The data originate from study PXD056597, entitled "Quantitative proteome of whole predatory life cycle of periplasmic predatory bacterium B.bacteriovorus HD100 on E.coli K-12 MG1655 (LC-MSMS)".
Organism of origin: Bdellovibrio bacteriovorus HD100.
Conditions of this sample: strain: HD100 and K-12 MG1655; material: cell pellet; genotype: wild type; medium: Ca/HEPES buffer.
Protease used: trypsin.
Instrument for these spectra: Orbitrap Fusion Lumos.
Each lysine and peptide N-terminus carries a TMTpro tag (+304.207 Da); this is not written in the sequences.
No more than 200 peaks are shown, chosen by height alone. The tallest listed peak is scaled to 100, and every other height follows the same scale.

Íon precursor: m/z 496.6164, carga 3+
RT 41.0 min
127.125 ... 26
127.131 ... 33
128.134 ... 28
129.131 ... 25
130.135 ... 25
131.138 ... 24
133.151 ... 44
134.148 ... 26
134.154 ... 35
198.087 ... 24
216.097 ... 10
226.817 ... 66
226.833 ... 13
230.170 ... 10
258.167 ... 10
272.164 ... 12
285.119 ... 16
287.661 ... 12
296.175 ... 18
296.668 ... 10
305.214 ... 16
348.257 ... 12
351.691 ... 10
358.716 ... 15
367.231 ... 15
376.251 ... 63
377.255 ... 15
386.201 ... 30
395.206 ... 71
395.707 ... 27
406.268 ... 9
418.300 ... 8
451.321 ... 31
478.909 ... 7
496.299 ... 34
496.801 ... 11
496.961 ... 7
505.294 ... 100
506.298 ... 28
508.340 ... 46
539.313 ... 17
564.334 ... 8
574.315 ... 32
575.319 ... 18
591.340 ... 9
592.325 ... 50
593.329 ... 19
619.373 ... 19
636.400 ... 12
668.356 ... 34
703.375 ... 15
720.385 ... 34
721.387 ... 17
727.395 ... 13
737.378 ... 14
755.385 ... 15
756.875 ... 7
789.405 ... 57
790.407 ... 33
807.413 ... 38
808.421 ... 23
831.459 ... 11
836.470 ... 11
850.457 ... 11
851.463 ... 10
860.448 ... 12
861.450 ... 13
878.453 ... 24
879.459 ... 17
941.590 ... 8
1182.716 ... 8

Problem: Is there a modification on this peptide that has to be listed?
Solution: No reportable modification.

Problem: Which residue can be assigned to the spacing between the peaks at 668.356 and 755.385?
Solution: The gap is 87.029, which matches serine (S), residue mass 87.032.

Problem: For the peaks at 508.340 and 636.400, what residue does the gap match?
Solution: The gap is 128.060, which matches glutamine (Q), residue mass 128.059.

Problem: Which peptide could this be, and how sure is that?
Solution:
1. AYESPQGK [almost certain, 99%]

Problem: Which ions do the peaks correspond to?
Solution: 127.125 (reporter); 127.131 (reporter); 128.134 (reporter); 129.131 (reporter); 130.135 (reporter); 131.138 (reporter); 133.151 (reporter); 134.148 (reporter); 134.154 (reporter); 305.214 (intact tag); 348.257 (a1); 358.716 (y4-NH3(2+)); 367.231 (y4(2+)); 376.251 (b1); 377.255 (b1 isotope); 451.321 (y1); 508.340 (y2); 539.313 (b2); 619.373 (y3-NH3); 636.400 (y3); 668.356 (b3); 727.395 (a4); 737.378 (b4-H2O); 755.385 (b4)

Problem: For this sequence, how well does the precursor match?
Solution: The theoretical value, m/z 496.6165, yields a relative error of -0.2 ppm.

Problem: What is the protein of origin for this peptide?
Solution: RNA pseudouridine synthase (B9G79_11640, A0A1Z3N9N0), residues 131 to 138.

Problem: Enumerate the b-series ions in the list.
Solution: b1, b2, b3 and b4.